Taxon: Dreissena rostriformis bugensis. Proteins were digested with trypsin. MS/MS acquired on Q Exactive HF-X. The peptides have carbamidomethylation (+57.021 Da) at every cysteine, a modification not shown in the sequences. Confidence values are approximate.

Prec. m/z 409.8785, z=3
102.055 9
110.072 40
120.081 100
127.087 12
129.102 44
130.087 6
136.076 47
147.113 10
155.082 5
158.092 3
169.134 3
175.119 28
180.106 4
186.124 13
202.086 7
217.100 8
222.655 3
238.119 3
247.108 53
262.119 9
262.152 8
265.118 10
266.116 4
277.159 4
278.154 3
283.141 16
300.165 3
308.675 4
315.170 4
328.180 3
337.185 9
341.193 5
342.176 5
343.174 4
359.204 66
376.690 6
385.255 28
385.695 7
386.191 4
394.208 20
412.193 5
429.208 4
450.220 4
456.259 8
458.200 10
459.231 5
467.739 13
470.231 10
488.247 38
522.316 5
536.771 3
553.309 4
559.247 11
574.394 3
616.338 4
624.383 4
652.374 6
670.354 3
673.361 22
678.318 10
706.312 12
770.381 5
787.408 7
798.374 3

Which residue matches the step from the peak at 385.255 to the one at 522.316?
A gap of 137.061 fits histidine (H), residue mass 137.059.

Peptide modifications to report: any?
Modifications to report: none.

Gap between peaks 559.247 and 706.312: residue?
Gap 147.065: phenylalanine (F), residue mass 147.068.

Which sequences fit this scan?
1. RGEDTFHPLR, probability 98%

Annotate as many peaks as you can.
imm(E) = 102.055, imm(H) = 110.072, imm(F) = 120.081, y_1-NH3 = 158.092, y_1 = 175.119, b_3 = 343.174, y_3 = 385.255, b_4 = 458.200, y_4 = 522.316, b_5 = 559.247, a_6 = 678.318, b_6 = 706.312
Likely also present: EYFNGKEPSR/3 at m/z 409.53, with y_2 = 262.152, y_3 = 359.204, y_4 = 488.247, y_5 = 616.338, y_6 = 673.361, y_7 = 787.408